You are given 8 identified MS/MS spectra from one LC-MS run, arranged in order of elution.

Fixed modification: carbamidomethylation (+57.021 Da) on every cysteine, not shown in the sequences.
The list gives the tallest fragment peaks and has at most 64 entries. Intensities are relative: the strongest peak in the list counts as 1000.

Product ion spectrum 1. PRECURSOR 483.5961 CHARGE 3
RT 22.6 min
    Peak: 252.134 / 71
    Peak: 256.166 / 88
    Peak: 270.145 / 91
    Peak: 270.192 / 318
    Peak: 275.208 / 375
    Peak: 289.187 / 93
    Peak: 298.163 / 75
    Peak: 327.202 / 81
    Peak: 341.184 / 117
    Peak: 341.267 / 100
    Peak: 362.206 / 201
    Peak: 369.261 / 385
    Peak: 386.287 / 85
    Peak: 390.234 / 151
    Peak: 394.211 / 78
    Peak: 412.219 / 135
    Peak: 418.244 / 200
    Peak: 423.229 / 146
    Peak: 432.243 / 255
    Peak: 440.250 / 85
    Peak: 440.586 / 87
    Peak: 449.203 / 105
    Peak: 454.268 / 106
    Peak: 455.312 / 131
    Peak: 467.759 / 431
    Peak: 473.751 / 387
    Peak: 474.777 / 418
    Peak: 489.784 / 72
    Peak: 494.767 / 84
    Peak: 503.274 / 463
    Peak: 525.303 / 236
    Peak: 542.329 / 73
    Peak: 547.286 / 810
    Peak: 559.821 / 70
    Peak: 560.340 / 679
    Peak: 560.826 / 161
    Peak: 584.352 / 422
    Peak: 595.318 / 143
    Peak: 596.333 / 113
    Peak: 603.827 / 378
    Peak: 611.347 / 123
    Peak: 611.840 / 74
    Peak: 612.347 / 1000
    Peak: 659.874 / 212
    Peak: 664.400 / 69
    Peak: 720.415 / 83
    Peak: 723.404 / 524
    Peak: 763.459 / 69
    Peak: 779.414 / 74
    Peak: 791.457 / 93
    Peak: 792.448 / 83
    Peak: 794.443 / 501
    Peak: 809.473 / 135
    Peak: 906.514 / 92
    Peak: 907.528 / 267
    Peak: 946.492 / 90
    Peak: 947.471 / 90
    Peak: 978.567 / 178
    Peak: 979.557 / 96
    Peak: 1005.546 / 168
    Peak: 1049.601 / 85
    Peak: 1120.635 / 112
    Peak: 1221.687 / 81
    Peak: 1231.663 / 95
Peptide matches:
  ELIFTGDRIDAAK - 90%
Elemental formula: C64H105N17O21 | Matched intensity: 16% | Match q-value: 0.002
Ion assignments: 289.187: y3, 423.229: y8²⁺, 473.751: y9²⁺, 547.286: y10²⁺, 595.318: y11-NH3²⁺, 603.827: y11²⁺, 946.492: y9
Looks chimeric with: RIVNEPTAAALAYGLDKK (4+), giving 270.192: b2, 275.208: y2, 369.261: b3, 390.234: y3, 560.340: y5, 612.347: b5, 723.404: y6, 794.443: y7, 907.528: y8, 978.567: y9, 1049.601: y10, 1120.635: y11, 1221.687: y12

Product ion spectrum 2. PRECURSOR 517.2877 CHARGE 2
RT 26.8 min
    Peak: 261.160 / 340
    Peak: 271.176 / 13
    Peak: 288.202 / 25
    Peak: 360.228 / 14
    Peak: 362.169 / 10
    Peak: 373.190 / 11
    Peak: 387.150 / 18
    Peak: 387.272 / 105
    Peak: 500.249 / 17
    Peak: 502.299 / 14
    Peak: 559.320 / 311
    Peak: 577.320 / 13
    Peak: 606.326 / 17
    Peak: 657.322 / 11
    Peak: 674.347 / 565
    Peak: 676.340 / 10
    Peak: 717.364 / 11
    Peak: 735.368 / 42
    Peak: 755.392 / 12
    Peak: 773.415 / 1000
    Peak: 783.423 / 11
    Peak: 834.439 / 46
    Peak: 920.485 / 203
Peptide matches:
  LFVDGDVLR - 99%
Elemental formula: C47H76N12O14 | Matched intensity: 93% | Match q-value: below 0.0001
Ion assignments: 261.160: b2, 271.176: y2-NH3, 288.202: y2, 360.228: b3, 362.169: FVD internal, 387.150: VDGD internal, 387.272: y3, 502.299: y4, 559.320: y5, 657.322: y6-NH3, 674.347: y6, 773.415: y7, 920.485: y8

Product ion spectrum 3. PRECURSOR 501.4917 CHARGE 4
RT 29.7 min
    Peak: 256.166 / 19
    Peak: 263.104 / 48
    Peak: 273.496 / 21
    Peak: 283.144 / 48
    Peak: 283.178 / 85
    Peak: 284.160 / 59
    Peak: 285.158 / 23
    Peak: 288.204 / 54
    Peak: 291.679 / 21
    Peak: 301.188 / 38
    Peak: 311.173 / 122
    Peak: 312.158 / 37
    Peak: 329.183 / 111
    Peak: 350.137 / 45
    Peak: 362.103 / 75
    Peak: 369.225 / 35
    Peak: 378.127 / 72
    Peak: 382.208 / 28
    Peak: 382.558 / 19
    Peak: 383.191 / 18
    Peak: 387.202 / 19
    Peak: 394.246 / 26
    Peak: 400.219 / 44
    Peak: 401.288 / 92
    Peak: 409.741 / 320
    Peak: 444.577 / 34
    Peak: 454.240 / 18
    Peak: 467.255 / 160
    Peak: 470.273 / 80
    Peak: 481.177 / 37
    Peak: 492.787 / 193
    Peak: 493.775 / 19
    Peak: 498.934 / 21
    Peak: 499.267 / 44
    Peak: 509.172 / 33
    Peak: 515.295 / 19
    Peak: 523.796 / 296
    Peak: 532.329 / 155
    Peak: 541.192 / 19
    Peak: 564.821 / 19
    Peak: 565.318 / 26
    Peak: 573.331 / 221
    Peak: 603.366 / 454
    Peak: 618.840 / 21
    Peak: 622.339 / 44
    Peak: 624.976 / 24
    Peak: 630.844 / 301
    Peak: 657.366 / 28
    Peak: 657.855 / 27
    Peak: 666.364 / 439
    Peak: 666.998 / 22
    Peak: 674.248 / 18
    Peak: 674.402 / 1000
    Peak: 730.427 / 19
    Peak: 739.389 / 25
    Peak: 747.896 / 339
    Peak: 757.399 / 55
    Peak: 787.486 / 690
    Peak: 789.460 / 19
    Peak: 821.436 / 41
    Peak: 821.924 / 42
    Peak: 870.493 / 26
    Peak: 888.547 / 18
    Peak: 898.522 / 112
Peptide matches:
  MDDFYADVLDHVGRPPR - 99%
Elemental formula: C88H131N25O27S | Matched intensity: 40% | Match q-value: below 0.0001
Ion assignments: 273.496: y7³⁺, 291.679: y5²⁺, 350.137: YAD internal, 362.103: b3, 369.225: y3, 382.558: y10³⁺, 409.741: y7²⁺, 444.577: y12³⁺, 467.255: y8²⁺, 481.177: a4, 498.934: y13³⁺, 509.172: b4, 523.796: y9²⁺, 541.192: DDFY internal, 564.821: y10-NH3²⁺, 565.318: y5-NH3, 573.331: y10²⁺, 622.339: y11-NH3²⁺, 630.844: y11²⁺, 657.366: y12-H2O²⁺, 657.855: y12-NH3²⁺, 666.364: y12²⁺, 739.389: y13-NH3²⁺, 747.896: y13²⁺, 821.436: y14²⁺
Looks chimeric with: NTLAAMLIR (2+), giving 288.204: y2, 329.183: b3, 400.219: b4, 401.288: y3, 532.329: y4, 603.366: y5, 674.402: y6, 787.486: y7

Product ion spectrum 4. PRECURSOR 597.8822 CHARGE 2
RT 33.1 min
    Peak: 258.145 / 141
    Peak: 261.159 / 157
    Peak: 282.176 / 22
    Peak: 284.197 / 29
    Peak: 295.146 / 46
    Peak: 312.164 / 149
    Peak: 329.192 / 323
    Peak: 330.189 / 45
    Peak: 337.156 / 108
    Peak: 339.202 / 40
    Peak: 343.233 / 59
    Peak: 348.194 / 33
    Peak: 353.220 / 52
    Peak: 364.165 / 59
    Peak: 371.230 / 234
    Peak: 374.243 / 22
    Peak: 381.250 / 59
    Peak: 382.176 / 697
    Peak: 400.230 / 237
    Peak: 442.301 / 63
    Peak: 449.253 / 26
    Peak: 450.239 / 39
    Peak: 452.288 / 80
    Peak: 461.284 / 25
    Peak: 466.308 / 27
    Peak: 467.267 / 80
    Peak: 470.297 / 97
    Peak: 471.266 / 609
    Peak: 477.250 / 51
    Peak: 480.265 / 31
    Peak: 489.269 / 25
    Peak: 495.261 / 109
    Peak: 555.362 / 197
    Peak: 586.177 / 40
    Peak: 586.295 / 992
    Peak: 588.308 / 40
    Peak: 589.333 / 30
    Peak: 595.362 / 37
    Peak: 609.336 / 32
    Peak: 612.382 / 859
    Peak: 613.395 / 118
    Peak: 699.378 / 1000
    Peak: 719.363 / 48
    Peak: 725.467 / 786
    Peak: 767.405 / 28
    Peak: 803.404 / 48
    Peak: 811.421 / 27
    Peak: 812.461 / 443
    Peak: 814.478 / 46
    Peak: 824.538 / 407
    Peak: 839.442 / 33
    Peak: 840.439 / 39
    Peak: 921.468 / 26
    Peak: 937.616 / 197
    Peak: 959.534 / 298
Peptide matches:
  ASVLVLGPLVAR - 90%
Elemental formula: C55H99N15O14 | Matched intensity: 35% | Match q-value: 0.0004
Ion assignments: 258.145: b3, 284.197: LVA internal, 343.233: a4, 353.220: b4-H2O, 371.230: b4, 381.250: LGPL internal, 442.301: a5, 452.288: b5-H2O, 470.297: b5, 555.362: y5, 595.362: y6-NH3, 612.382: y6, 725.467: y7, 824.538: y8, 937.616: y9
Looks chimeric with: SFFLLDAAPGR (2+), giving 329.192: y3, 382.176: b3, 400.230: y4, 471.266: y5, 495.261: b4, 586.295: y6, 699.378: y7, 812.461: y8, 959.534: y9

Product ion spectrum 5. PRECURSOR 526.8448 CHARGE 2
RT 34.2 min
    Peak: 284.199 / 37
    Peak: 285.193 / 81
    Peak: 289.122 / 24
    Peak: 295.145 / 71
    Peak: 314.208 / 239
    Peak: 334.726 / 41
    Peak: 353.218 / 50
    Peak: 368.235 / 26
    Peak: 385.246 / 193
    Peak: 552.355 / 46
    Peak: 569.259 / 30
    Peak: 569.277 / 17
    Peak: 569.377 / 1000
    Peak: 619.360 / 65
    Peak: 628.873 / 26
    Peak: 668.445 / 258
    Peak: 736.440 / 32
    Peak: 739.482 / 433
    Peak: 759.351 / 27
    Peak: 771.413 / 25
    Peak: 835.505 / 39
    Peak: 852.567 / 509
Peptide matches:
  SILAVPLLAR - 90%
Elemental formula: C49H89N13O12 | Matched intensity: 87% | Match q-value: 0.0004
Ion assignments: 284.199: LAV internal, 285.193: y5²⁺, 314.208: b3, 334.726: y6²⁺, 385.246: b4, 552.355: y5-NH3, 569.377: y5, 668.445: y6, 739.482: y7, 852.567: y8

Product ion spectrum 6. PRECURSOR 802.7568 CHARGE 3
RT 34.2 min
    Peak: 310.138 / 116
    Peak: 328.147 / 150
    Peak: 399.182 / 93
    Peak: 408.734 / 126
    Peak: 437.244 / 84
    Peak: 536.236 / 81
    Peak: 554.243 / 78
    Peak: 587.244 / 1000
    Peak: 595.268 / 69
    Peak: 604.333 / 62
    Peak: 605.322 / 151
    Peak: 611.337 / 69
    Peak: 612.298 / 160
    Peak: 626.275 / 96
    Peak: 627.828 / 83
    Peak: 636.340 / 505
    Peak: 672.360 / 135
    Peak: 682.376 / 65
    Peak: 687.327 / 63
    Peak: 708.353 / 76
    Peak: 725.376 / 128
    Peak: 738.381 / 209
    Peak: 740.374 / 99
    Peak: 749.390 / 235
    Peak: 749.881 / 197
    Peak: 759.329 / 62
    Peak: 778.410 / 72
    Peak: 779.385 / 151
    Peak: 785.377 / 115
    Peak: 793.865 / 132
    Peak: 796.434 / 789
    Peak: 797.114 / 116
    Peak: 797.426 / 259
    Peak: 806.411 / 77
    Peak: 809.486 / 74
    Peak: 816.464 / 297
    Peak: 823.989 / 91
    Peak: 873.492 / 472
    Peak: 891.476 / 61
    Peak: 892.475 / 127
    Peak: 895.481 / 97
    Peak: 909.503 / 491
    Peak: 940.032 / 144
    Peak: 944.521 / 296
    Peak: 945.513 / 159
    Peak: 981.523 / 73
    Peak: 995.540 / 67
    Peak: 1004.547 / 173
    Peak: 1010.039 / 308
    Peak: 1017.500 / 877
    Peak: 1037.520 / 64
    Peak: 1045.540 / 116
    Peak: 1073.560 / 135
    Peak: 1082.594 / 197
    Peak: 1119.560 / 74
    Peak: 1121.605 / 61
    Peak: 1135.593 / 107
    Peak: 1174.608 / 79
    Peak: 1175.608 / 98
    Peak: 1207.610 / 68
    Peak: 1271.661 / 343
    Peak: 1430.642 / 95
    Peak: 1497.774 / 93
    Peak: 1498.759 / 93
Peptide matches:
  NPETGLLALPEPTEAGPAQM[+15.9949]LIK - 90%
Elemental formula: C106H176N26O35S | Matched intensity: 54% | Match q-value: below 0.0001
Ion assignments: 310.138: PET-H2O internal, 328.147: PET internal, 408.734: y7²⁺, 437.244: y8²⁺, 554.243: PEPTE internal, 595.268: b6-NH3, 604.333: y12-CH4SO²⁺, 611.337: PETGLL internal, 612.298: b6, 627.828: y12-NH3²⁺, 636.340: y12²⁺, 708.353: b7-NH3, 725.376: b7, 740.374: y14-H2O²⁺, 749.390: y14²⁺, 778.410: b8-H2O, 779.385: b8-NH3, 796.434: b8, 797.426: y15-NH3²⁺, 809.486: y8-CH4SO, 816.464: y7, 873.492: y8, 891.476: b9-H2O, 892.475: b9-NH3, 909.503: b9, 944.521: y9, 945.513: y18-H2O²⁺, 1073.560: y10, 1135.593: b11, 1174.608: y11, 1175.608: y11+i, 1271.661: y12, 1497.774: y14

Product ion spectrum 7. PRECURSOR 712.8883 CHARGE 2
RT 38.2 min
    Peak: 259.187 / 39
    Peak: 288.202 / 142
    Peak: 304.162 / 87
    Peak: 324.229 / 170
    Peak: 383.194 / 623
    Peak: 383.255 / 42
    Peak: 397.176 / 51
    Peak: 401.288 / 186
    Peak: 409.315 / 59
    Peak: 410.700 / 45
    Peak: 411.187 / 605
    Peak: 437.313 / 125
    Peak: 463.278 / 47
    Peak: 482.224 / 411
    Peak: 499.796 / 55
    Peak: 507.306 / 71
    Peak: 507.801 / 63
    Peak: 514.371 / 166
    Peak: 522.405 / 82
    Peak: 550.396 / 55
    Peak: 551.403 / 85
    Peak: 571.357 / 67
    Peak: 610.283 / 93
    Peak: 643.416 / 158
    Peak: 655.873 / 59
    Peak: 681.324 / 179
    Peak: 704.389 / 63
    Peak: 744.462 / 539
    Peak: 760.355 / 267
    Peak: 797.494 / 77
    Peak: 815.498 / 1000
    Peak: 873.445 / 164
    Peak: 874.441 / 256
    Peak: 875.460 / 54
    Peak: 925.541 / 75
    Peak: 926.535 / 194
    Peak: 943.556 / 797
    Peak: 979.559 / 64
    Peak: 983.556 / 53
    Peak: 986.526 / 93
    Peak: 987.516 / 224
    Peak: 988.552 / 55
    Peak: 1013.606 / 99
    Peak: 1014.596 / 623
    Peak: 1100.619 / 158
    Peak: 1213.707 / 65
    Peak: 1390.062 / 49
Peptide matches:
  [-17.0265]-QEGLAQATEIILR - 99%
Elemental formula: C62H105N17O21 | Matched intensity: 68% | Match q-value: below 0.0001
Ion assignments: 288.202: y2, 383.194: a4, 401.288: y3, 411.187: b4, 463.278: y8-H2O²⁺, 482.224: b5, 507.801: y9²⁺, 514.371: y4, 610.283: b6, 643.416: y5, 681.324: b7, 744.462: y6, 797.494: y7-H2O, 815.498: y7, 925.541: y8-H2O, 926.535: y8-NH3, 943.556: y8, 1014.596: y9
Looks chimeric with: LPLLLLGLNGDER (2+), giving 304.162: y2, 324.229: b3, 437.313: b4, 550.396: b5, 760.355: y7, 873.445: y8, 986.526: y9

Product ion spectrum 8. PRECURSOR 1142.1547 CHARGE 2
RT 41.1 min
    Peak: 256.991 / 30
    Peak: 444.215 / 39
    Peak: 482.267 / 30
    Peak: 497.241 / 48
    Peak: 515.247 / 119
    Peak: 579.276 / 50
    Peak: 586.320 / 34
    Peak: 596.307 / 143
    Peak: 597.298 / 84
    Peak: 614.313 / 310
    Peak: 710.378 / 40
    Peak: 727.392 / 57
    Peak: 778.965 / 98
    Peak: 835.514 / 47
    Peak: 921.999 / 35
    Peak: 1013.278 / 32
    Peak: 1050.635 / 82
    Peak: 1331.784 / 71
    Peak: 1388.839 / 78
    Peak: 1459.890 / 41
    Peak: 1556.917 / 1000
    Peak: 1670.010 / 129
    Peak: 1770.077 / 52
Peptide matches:
  NSIEAVIPAGPLAPVEIVIQPR - 90%
Elemental formula: C104H175N27O30 | Matched intensity: 91% | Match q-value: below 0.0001
Ion assignments: 444.215: b4, 497.241: b5-H2O, 515.247: b5, 586.320: a6, 596.307: b6-H2O, 597.298: b6-NH3, 614.313: b6, 710.378: b7-NH3, 727.392: b7, 778.965: y15²⁺, 835.514: y16²⁺, 1050.635: y9, 1331.784: y12, 1388.839: y13, 1459.890: y14, 1556.917: y15, 1670.010: y16

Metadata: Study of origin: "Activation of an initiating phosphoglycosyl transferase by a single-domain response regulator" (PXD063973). The sample was sourced from Myxococcus xanthus DK 1622. Sample details: strain: DK1622 background; material: cells. Proteolysis was carried out with trypsin. The instrument in this experiment was Orbitrap Exploris 480; ions were fragmented by HCD.